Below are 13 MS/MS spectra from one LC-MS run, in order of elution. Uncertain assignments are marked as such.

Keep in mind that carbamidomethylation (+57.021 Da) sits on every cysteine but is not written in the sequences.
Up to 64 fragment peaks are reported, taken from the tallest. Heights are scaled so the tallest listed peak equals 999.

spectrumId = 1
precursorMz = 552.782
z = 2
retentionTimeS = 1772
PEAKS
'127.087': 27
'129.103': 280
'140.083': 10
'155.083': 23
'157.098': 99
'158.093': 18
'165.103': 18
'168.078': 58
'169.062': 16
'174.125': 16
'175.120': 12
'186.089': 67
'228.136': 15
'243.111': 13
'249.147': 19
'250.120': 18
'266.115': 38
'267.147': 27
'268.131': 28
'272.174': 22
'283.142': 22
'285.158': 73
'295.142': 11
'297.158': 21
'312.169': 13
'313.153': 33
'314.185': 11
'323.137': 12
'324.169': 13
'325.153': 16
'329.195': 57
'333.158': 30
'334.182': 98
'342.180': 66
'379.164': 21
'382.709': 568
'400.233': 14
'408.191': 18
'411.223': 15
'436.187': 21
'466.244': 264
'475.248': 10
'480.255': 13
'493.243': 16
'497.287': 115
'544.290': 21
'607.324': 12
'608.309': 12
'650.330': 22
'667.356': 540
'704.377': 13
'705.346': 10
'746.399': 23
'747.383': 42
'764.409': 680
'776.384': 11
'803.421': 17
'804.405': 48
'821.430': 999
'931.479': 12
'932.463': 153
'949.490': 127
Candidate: LGSAAADATEAK
Chance of being right: 55%
Ion assignments:
y1-H2O: 129.10
y7: 705.35
y8: 776.38

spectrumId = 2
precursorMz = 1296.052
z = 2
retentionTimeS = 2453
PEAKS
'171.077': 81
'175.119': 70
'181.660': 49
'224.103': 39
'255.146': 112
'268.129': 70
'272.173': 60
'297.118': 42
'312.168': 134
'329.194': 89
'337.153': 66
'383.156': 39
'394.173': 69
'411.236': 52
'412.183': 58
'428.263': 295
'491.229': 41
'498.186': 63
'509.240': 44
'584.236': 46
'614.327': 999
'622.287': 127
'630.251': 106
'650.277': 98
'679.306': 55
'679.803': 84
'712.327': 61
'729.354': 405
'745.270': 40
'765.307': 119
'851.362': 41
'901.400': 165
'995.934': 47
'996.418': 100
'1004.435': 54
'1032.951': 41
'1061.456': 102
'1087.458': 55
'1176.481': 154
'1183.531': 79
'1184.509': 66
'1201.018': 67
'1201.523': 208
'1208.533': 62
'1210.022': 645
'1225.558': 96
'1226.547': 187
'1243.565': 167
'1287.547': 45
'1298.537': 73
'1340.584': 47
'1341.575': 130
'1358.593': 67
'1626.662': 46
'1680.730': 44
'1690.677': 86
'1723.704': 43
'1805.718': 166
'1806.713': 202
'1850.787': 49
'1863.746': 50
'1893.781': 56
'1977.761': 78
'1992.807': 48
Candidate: GDP(+15.99)GPSGPP(+15.99)GPP(+15.99)GDDGERGDDGEVGPR
Chance of being right: 65%
Ion assignments:
P(+15.99)G internal: 171.08
y1: 175.12
y2-NH3: 255.15
P(+15.99)GP internal: 268.13
y2: 272.17
y3-NH3: 312.17
y3: 329.19
DP(+15.99)GP internal: 383.16
y4-NH3: 411.24
P(+15.99)GPSG internal: 412.18
y4: 428.26
PP(+15.99)GDD internal: 498.19
P(+15.99)GPSGP internal: 509.24
b7: 584.24
y6: 614.33
y13 2+: 679.80
y7-NH3: 712.33
y7: 729.35
b10: 851.36
y9: 901.40
y20-NH3 2+: 995.93
y20 2+: 1004.44
y21 2+: 1032.95
b12: 1061.46
y25-H2O 2+: 1201.02
y25-NH3 2+: 1201.52
y25 2+: 1210.02
y12-H2O: 1225.56
y12-NH3: 1226.55
y12: 1243.57
p-NH3 2+: 1287.55
y13-H2O: 1340.58
y13-NH3: 1341.58
y13: 1358.59
y16-NH3: 1626.66
b18: 1690.68
y17-NH3: 1723.70
y19-NH3: 1893.78
b21: 1977.76

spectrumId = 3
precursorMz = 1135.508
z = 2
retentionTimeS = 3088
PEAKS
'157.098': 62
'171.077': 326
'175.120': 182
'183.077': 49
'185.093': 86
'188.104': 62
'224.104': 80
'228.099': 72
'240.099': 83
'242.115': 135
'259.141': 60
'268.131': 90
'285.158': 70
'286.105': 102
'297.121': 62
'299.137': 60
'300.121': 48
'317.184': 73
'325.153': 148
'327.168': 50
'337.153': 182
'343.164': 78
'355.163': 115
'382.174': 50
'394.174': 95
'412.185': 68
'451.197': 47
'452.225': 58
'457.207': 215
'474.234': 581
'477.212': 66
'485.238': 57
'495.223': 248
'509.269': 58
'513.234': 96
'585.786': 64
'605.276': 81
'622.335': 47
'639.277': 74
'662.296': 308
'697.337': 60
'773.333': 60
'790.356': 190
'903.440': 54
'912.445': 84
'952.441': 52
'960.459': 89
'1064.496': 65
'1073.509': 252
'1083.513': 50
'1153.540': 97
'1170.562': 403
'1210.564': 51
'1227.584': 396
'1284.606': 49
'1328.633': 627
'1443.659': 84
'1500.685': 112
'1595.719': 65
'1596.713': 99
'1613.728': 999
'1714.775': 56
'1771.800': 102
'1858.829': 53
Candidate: GSP(+15.99)GPSGTP(+15.99)GDTGPP(+15.99)GLQGMP(+15.99)GER
Chance of being right: 50%
Alternative assignments: GSPGP(+15.99)SGTP(+15.99)GDTGPP(+15.99)GLQGMP(+15.99)GER - 25%
These differ only in where the modification sits.
Ion assignments (first sequence):
PS-CO internal: 157.10
P(+15.99)G internal: 171.08
y1: 175.12
PS internal: 185.09
GPS-H2O internal: 224.10
b3-H2O: 240.10
GPS internal: 242.12
P(+15.99)GP internal: 268.13
P(+15.99)GD internal: 286.11
b4-H2O: 297.12
GPSG internal: 299.14
P(+15.99)GE internal: 300.12
GPP(+15.99)G internal: 325.15
PSGT internal: 343.16
SP(+15.99)GP internal: 355.16
b5-H2O: 394.17
b5: 412.19
y4-NH3: 457.21
y4: 474.23
P(+15.99)GPSGT internal: 513.23
y5: 605.28
b8-H2O: 639.28
y6: 662.30
y7-NH3: 773.33
y7: 790.36
y8: 903.44
y9: 960.46
y10: 1073.51
y11-NH3: 1153.54
y11: 1170.56
y12-NH3: 1210.56
y12: 1227.58
y13: 1328.63
y14: 1443.66
y15: 1500.69
y16-H2O: 1595.72
y16-NH3: 1596.71
y16: 1613.73
y17: 1714.78
y18: 1771.80
y19: 1858.83

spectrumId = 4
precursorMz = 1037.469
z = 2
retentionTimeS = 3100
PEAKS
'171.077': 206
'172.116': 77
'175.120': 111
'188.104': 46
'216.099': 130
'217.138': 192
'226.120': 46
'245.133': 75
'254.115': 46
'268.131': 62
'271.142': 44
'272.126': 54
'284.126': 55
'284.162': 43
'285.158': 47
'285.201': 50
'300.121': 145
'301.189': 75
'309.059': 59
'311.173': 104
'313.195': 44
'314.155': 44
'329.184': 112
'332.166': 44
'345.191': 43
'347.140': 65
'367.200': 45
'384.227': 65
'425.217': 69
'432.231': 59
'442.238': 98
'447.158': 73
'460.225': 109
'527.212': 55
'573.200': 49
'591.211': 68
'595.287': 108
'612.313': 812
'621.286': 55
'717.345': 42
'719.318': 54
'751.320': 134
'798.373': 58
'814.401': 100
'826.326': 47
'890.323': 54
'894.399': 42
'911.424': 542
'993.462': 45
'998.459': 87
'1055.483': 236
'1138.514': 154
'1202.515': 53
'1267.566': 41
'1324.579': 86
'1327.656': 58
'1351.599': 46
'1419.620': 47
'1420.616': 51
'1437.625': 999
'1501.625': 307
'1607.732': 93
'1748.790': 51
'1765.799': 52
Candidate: MISAGLP(+15.99)GEM(+15.99)GSP(+15.99)GEP(+15.99)GPP(+15.99)GR
Chance of being right: 70%
Ion assignments:
P(+15.99)G internal: 171.08
y1: 175.12
SAG internal: 216.10
a2: 217.14
b2: 245.13
P(+15.99)GP internal: 268.13
GLP(+15.99) internal: 284.16
P(+15.99)GE internal: 300.12
b3-H2O: 314.16
ISAG internal: 329.18
b3: 332.17
y3: 345.19
y4-NH3: 425.22
a5: 432.23
y4: 442.24
P(+15.99)GEM(+15.99) internal: 447.16
b5: 460.23
P(+15.99)GEM(+15.99)GS internal: 591.21
y6-NH3: 595.29
y6: 612.31
y15-CH4SO 2+: 719.32
y15 2+: 751.32
y8: 798.37
y9-NH3: 894.40
y9: 911.42
y10: 998.46
y11: 1055.48
y12-CH4SO: 1138.51
y12: 1202.52
y13-CH4SO: 1267.57
y14-CH4SO: 1324.58
y15-CH4SO: 1437.63
y15: 1501.63
y17-CH4SO: 1607.73
y19-CH4SO: 1765.80

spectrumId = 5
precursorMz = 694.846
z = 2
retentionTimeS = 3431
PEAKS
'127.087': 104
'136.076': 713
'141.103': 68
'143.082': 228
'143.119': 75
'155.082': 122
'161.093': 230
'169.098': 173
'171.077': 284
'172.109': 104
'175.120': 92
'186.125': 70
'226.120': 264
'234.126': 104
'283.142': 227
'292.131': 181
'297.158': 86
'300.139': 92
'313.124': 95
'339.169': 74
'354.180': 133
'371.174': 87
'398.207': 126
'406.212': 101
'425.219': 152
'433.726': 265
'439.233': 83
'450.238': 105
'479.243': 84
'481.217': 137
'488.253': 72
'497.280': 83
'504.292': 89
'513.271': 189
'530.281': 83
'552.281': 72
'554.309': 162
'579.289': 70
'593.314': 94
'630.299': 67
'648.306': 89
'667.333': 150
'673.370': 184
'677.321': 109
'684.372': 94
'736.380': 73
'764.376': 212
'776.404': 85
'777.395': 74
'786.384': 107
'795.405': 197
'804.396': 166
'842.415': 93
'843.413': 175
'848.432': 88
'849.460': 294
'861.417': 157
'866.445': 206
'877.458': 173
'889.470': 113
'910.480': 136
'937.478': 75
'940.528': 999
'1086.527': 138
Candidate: AGYPTGTGVGPQAAAA
Chance of being right: 90%
Ion assignments:
imm. Y: 136.08
y2-H2O: 143.08
y2: 161.09
GPQ internal: 283.14
b3: 292.13
PQA internal: 297.16
GPQA internal: 354.18
b4-H2O: 371.17
PQAAA internal: 439.23
PTGTGV internal: 513.27
b7-H2O: 630.30
b7: 648.31
y8: 684.37
a9: 776.40
b9-H2O: 786.38
b9: 804.40
b10-H2O: 843.41
b10: 861.42
b12: 1086.53

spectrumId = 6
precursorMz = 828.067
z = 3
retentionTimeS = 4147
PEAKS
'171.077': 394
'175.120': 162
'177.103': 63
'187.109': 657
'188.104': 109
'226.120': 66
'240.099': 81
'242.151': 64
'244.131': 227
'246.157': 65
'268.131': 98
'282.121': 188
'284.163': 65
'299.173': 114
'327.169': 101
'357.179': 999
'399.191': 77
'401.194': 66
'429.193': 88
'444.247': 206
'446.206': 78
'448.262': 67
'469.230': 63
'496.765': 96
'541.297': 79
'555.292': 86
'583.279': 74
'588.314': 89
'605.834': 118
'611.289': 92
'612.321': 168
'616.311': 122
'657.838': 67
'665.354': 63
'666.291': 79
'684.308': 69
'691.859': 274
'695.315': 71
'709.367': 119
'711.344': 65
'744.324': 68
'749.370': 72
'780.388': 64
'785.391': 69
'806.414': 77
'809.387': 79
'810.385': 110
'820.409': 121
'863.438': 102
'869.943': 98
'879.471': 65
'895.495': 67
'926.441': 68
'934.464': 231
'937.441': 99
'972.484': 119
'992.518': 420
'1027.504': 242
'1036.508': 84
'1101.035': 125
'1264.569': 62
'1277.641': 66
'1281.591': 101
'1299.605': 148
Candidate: GSHFWEVAADGN(+0.98)VSEPRPLQER
Chance of being right: 85%
Ion assignments:
y1: 175.12
VAA internal: 242.15
b3: 282.12
VAAD internal: 357.18
a4: 401.19
b4: 429.19
y7 2+: 448.26
y10 2+: 605.83
y12 2+: 691.86
y13 2+: 749.37
y15 2+: 820.41
y16 2+: 869.94
y17 2+: 934.46
y18 2+: 1027.50
y19 2+: 1101.04

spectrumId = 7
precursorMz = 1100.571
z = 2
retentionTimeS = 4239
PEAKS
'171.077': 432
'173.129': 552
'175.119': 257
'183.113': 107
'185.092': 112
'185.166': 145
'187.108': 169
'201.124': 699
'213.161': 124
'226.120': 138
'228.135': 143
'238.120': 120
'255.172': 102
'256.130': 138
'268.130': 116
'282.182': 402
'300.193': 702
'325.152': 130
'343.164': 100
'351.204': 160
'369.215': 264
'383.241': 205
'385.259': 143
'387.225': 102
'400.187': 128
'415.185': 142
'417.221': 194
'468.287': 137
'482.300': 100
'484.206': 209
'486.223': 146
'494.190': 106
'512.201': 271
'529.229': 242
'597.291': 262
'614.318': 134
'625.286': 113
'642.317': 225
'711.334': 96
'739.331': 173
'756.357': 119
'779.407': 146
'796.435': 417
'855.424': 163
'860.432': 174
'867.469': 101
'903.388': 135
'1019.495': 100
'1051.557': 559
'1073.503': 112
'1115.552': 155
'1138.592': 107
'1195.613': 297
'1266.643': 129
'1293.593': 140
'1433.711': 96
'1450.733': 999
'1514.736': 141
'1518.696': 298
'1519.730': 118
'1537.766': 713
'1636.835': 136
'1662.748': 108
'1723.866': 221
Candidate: SIVISVSPSAGSPSAP(+15.99)GSSMPIR
Chance of being right: 75%
Alternative assignments: SIVISVSPSAGSPSAPGSSM(+15.99)PIR - 10%
These differ only in where the modification sits.
Ion assignments (first sequence):
a2: 173.13
y1: 175.12
b2-H2O: 183.11
b2: 201.12
PSA-H2O internal: 238.12
PSA internal: 256.13
b3-H2O: 282.18
b3: 300.19
SPSA internal: 343.16
y3: 385.26
ISVS internal: 387.23
PSAGS internal: 400.19
b5-H2O: 482.30
y8: 860.43
y11: 1115.55
y16: 1514.74

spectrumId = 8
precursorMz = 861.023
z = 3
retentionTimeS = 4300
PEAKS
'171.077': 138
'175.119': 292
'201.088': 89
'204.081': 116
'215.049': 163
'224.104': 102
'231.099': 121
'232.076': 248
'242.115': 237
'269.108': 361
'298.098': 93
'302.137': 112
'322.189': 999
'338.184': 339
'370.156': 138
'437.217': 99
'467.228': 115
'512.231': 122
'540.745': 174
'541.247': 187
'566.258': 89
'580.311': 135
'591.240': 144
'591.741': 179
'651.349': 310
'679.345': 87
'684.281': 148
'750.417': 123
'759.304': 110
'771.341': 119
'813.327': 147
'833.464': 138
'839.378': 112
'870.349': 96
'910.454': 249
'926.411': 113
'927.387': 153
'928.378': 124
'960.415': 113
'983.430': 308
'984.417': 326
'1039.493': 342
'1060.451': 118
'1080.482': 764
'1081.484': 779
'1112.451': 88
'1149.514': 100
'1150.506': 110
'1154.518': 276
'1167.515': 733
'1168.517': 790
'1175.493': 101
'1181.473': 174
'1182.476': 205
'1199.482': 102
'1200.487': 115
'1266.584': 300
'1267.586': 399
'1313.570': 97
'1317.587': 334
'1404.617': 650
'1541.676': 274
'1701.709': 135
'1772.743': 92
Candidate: ACTEAEFACHSYN(+0.98)ECVALEYR
Chance of being right: 99%
Ion assignments:
y1: 175.12
a2: 204.08
b2: 232.08
TEA internal: 302.14
y2: 338.18
y3: 467.23
y4: 580.31
y5: 651.35
y6: 750.42
y12 2+: 771.34
y7: 910.45
y15 2+: 960.42
y8: 1039.49
y17 2+: 1060.45
y9: 1154.52
y19 2+: 1175.49
y10: 1317.59
y11: 1404.62
y12: 1541.68
y13: 1701.71
y14: 1772.74

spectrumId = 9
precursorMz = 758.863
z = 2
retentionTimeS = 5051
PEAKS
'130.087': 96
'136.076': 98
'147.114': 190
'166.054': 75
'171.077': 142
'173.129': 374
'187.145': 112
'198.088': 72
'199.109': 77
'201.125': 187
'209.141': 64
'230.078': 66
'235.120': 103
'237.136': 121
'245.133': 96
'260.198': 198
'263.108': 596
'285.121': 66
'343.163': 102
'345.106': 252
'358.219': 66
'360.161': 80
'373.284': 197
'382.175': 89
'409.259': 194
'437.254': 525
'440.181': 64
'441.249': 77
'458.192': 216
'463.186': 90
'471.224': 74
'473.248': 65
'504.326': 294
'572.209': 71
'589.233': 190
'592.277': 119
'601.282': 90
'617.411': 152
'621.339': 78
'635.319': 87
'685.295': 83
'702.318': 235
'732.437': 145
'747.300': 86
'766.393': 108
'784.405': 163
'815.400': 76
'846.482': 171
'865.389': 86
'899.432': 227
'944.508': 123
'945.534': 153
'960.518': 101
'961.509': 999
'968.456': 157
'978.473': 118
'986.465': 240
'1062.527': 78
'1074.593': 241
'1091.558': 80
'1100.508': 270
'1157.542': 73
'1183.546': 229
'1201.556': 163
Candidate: VHSSFSGYLLYPM(+15.99)
Chance of being right: 90%
Alternative assignments: VHSSFSGYLLYP(+15.99)M - 10%
These differ only in where the modification sits.
Ion assignments (first sequence):
imm. Y: 136.08
y1: 166.05
y2-CH4SO: 199.11
a2: 209.14
b2: 237.14
y2: 263.11
b7: 702.32
y6: 815.40
b8: 865.39
b9: 978.47
b10: 1091.56

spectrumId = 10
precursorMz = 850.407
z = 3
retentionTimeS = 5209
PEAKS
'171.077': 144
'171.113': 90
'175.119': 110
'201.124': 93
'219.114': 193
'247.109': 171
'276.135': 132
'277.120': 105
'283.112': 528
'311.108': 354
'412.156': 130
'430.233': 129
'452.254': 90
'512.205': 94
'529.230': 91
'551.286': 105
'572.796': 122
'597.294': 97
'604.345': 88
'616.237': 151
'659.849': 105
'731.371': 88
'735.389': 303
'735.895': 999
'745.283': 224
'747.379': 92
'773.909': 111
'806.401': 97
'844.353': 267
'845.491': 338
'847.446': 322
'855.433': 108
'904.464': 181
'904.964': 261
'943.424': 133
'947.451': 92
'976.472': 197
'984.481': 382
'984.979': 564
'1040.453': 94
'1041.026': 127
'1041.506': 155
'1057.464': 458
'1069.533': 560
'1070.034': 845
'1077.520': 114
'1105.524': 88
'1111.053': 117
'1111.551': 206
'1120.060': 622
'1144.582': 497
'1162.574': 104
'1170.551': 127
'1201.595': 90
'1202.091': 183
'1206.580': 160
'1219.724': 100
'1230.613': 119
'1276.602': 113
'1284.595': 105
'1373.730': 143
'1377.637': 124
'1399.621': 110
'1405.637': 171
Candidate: M(+15.99)YTGLCNFVERW(+15.99)DQLTLSQR
Chance of being right: 70%
Ion assignments:
y1: 175.12
b2-CH4SO: 247.11
a2: 283.11
b2: 311.11
b3: 412.16
TLSQ internal: 430.23
y9-H2O 2+: 572.80
y5: 604.35
y10 2+: 659.85
y12 2+: 773.91
b13-NH3 2+: 844.35
y7: 845.49
y13 2+: 847.45
y14 2+: 904.46
y14 2+ isotope: 904.96
y15 2+: 984.48
y15 2+ isotope: 984.98
y16 2+: 1041.03
y17 2+: 1069.53
y17 2+ isotope: 1070.03
y18-H2O 2+: 1111.05
y18-NH3 2+: 1111.55
y18 2+: 1120.06
y9-H2O: 1144.58
y19 2+: 1201.60
y19 2+ isotope: 1202.09

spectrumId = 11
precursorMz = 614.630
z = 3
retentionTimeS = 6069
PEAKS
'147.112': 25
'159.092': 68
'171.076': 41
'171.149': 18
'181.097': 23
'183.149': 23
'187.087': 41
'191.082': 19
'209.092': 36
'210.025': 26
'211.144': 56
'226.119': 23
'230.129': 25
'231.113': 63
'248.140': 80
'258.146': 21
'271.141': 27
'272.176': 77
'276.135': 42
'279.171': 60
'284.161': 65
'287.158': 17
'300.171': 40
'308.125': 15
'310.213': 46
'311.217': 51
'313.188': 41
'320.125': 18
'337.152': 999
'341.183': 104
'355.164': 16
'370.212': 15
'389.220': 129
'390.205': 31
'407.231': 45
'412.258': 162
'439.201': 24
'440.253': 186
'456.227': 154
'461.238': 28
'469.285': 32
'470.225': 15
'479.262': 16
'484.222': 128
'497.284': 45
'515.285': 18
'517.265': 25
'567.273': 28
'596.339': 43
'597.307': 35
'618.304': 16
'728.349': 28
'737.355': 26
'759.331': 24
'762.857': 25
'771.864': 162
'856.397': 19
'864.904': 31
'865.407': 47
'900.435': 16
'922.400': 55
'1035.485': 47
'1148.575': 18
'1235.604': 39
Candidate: LWSGYSLLYFEGQEK, carrying a sodium ion in place of a proton (+21.982 Da) at an undetermined site
Chance of being right: 90%
Ion assignments:
y1: 147.11
imm. W: 159.09
a2: 272.18
b2: 300.17
y10 2+: 618.30
y12 2+: 728.35
y6: 759.33
y13-H2O 2+: 762.86
y13 2+: 771.86
y14-NH3 2+: 856.40
y14 2+: 864.90
y14 2+ isotope: 865.41
y7: 922.40
y8: 1035.49
y9: 1148.58
y10: 1235.60

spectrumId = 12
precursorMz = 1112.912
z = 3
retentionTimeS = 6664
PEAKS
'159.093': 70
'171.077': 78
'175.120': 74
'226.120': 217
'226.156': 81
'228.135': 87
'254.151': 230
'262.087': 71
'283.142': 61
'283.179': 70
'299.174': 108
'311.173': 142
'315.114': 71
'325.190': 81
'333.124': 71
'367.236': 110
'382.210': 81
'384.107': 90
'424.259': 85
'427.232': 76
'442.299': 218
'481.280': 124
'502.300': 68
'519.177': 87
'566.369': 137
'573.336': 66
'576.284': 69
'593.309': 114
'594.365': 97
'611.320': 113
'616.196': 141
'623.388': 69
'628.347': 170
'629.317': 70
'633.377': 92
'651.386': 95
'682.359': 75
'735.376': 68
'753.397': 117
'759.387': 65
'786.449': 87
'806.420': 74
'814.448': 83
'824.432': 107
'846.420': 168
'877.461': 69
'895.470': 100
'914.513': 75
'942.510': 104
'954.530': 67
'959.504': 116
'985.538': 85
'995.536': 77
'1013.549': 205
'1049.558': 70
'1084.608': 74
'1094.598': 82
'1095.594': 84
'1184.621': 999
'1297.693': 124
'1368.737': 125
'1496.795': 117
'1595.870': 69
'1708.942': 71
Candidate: CTATN(+0.98)AAGTTQSHVLLLVQALPQISMPQEVR at M+1
Chance of being right: 75%
Alternative assignments: CTATNAAGTTQ(+0.98)SHVLLLVQALPQISMPQEVR at M+1 - 15%
Ion assignments (first sequence):
y1: 175.12
b2: 262.09
VQA internal: 299.17
b3-H2O: 315.11
b3: 333.12
y5-NH3: 611.32
y5: 628.35
y6: 759.39
y7: 846.42
y8: 959.50
y10: 1184.62
y11: 1297.69
y12: 1368.74
y13: 1496.80
y14: 1595.87
y15: 1708.94

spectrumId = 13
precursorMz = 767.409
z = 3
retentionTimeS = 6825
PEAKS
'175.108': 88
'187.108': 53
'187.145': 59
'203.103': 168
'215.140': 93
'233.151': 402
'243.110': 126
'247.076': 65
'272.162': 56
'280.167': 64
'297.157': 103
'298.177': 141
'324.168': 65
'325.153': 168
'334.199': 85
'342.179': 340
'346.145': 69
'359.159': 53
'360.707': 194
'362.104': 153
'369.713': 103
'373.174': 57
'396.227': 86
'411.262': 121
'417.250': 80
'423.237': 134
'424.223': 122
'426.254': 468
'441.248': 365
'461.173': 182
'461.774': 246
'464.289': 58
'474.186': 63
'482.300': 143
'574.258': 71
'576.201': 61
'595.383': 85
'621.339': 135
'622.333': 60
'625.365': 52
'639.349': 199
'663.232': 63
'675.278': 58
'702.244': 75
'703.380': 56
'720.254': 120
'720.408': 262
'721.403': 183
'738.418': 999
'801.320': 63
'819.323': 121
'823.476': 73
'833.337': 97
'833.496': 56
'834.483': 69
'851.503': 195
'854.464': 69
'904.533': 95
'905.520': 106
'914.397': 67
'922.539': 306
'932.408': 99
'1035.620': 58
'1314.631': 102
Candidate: QNVVPTVLALGSDVDMDVLTTL
Chance of being right: 90%
Ion assignments:
TT-CO internal: 175.11
TT internal: 203.10
y2-H2O: 215.14
y2: 233.15
b2: 243.11
DM internal: 247.08
VPT-H2O internal: 280.17
VPT internal: 298.18
b3-H2O: 324.17
b3-NH3: 325.15
y3: 334.20
b3: 342.18
VDM internal: 346.15
GSDV internal: 359.16
DMD internal: 362.10
LGSD internal: 373.17
PTVL internal: 411.26
b4-H2O: 423.24
b4-NH3: 424.22
b4: 441.25
DVDM internal: 461.17
PTVLA internal: 482.30
PTVLAL internal: 595.38
b6-H2O: 621.34
b6: 639.35
b7-H2O: 720.41
b7: 738.42
b8-H2O: 833.50
b8-NH3: 834.48
b8: 851.50
b9-H2O: 904.53
b9-NH3: 905.52
b9: 922.54
b10: 1035.62

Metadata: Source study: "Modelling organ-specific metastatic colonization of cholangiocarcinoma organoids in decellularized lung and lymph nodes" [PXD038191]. Sample source (organism): Homo sapiens. The sample: material: decellularized lung tissue. The digesting enzyme was trypsin. Instrument: Orbitrap Fusion Lumos, HCD.